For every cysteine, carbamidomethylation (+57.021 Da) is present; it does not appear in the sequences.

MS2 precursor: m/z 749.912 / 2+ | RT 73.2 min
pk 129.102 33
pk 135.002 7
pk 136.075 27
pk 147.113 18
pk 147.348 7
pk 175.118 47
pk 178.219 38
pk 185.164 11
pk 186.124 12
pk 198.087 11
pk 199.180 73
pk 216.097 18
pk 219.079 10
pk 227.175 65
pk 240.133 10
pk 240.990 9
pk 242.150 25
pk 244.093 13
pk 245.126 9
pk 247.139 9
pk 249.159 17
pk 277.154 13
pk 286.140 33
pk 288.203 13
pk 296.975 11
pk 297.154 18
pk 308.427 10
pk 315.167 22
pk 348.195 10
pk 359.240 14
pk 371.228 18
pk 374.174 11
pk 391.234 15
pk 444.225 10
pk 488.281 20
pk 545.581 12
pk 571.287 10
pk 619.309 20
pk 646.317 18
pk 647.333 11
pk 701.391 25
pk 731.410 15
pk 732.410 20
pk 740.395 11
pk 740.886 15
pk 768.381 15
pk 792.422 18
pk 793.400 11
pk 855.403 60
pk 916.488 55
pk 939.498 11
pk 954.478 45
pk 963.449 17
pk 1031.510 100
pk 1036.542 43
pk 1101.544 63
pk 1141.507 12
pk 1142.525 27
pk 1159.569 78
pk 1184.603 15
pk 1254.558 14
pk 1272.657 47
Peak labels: 175.118 (y1 +R); 288.203 (y2 +L); 359.240 (y3 +A); 488.281 (y4 +E); 701.391 (y6 +NV); 916.488 (y8 +SQ); 1031.510 (y9 +D); 1159.569 (y10 +Q); 1272.657 (y11 +L); 227.175 (b2 +LL); 571.287 (y10-H2O^2+); 199.180 (a2)
Matches:
#1 LLLQDSQNVEALR [0.99]
Mods: none | Share of listed intensity explained: 37% | Cleavages seen: 9 of 12 | Source protein: Tetratricopeptide repeat protein 21B (TTC21B, Q7Z4L5) | Location: 238-250 | Protein's organism: Homo sapiens | Order not fixed by the main ion series: S6-Q7, N8-V9
Probably co-isolated: LDGLFVSDLNGGHR (2+), giving 286.140 (b3); 855.403 (y8); 954.478 (y9); 1101.544 (y10)

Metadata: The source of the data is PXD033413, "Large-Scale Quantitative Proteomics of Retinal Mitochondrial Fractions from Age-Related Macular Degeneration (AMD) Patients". The sample under study is from Homo sapiens. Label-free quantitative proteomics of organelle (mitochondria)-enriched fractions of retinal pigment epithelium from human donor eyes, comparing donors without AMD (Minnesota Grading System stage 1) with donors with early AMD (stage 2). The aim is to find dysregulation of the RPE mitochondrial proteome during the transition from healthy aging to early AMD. Sample details: material: retinal pigment epithelium, organelle-enriched fraction; clinical group: no AMD (Minnesota Grading System stage 1). Proteins were subjected to digestion with trypsin. MS/MS acquired on Orbitrap Fusion Lumos.